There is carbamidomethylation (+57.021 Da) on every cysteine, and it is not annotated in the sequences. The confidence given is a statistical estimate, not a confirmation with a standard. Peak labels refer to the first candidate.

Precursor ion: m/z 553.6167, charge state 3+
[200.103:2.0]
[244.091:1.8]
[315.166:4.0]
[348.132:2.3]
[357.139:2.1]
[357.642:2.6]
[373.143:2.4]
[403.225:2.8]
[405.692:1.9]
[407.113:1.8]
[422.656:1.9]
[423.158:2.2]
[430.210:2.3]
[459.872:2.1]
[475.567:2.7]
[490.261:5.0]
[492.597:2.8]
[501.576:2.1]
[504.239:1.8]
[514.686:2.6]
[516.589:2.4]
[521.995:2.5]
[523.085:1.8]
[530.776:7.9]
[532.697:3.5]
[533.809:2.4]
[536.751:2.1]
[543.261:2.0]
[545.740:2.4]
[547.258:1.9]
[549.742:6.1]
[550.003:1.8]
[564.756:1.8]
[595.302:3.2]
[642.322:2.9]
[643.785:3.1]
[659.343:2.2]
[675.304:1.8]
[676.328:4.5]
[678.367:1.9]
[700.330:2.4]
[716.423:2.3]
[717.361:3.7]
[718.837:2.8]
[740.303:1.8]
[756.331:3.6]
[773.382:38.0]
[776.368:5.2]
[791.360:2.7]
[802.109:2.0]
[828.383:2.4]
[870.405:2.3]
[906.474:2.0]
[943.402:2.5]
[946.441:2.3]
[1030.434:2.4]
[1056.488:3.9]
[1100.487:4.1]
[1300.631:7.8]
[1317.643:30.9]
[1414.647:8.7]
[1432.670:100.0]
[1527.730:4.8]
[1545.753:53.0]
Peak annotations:
- 403.225: y4
- 490.261: y5 +S
- 676.328: y7 +AD
- 791.360: y8 +D
- 530.776: y10 2+ +IR
- 595.302: y11 2+ +E
- 1317.643: y12 +Q
- 1432.670: y13 +D
- 1545.753: y14 +L
- 773.382: y14 2+
- 315.166: y3-NH3
- 1300.631: y12-NH3
- 1414.647: y13-H2O
- 1527.730: y14-H2O
- 200.103: AQ internal
- 244.091: DQ internal
Proposed peptide: ILDQEIRDADSAQGK
Posterior probability: 99%
Molecular formula: C68H115N21O27 | Mass error: +0.7 ppm | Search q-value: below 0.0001 | Protein's organism: Caulobacter vibrioides | Residues the ladder does not order: I6-R7, A9-D10, A12-K15

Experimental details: Source species: Caulobacter vibrioides NA1000. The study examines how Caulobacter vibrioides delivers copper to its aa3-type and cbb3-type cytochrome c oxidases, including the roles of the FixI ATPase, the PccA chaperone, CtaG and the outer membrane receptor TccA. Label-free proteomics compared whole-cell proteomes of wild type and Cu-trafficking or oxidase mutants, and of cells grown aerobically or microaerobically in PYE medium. Sample details: strain: NA1000; material: whole cells. Digestion enzyme: trypsin. Source instrument: timsTOF Pro.